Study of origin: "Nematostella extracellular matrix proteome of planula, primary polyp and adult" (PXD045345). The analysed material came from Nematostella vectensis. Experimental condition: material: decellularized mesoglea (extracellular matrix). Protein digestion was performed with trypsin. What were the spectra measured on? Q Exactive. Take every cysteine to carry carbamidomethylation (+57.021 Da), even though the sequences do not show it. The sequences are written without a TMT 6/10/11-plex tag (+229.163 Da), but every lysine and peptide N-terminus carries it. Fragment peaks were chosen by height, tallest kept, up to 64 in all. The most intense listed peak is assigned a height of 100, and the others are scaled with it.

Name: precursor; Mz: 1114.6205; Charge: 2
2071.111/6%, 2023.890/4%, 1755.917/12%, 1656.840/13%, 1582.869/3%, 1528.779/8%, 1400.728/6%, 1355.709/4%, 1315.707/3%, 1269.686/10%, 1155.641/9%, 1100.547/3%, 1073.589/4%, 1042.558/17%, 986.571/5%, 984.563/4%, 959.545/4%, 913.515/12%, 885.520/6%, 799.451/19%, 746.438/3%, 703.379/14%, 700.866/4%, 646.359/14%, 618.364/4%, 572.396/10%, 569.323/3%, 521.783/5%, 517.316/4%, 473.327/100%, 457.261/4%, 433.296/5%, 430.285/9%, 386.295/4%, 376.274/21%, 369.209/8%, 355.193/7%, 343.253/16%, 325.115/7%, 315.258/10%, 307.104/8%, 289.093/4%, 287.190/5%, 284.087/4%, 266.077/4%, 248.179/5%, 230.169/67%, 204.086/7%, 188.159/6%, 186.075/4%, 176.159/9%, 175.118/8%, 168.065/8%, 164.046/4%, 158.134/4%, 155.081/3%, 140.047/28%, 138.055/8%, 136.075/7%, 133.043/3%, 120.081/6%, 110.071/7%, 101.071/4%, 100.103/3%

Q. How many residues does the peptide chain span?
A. Number of residues: 16.

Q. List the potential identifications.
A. ISSEGPLELNMQQVPK
Confidence in the match: near certain

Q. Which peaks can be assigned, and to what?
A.
* 376.274 = y1
* 473.327 = y2
* 572.396 = y3
* 959.545 = y6
* 1073.589 = y7
* 1315.707 = y9
* 1582.869 = y12
* 343.253 = b1
* 430.285 = b2
* 517.316 = b3
* 646.359 = b4
* 703.379 = b5
* 913.515 = b7
* 1042.558 = b8
* 1155.641 = b9
* 1269.686 = b10
* 1400.728 = b11
* 1528.779 = b12
* 1656.840 = b13
* 1755.917 = b14
* 315.258 = a1
* 618.364 = a4
* 885.520 = a7
* 155.081 = internal-GP
* 101.071 = Q immonium
* 230.169 = intact tag

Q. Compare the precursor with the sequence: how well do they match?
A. Calc. m/z 1114.6217, error -1.1 ppm.